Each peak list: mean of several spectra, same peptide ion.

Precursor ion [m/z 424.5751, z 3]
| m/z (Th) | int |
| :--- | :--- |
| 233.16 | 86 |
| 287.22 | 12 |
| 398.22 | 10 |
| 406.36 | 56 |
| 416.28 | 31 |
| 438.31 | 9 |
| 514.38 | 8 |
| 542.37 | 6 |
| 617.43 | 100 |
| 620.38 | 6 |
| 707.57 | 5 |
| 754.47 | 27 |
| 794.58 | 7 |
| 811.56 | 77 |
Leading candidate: LFSLGHAIQGTK
Estimated probability: 90%
Modifications: none; Cleavages seen: 3 of 11; Stretches of unproven order: L1-L4, A7-K12
Peaks accounted for: 233.16 [a(2)] | 287.22 [y(3)-H2O] | 406.36 [y(8)++] | 416.28 [y(4)-NH3] | 617.43 [y(6)] | 754.47 [y(7)] | 794.58 [y(8)-NH3] | 811.56 [y(8)]

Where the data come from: Sample species: Zea mays. MS/MS fragmentation: HCD. Low-resolution MS/MS; allow 0.5 m/z on fragment masses.